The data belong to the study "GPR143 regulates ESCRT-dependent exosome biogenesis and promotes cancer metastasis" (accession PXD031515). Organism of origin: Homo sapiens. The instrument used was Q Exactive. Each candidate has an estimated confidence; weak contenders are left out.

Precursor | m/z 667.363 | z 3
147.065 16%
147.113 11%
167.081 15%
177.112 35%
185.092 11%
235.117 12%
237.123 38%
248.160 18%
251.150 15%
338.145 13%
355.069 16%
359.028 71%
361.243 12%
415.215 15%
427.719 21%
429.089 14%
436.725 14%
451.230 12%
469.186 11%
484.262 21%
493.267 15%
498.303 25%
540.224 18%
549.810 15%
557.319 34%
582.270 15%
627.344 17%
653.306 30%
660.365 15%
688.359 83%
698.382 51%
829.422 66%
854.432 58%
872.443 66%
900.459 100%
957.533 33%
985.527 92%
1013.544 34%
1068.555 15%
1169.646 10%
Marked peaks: no ion series assigned
Peptide matches: unidentified
Neutral mass: 1999.067 Da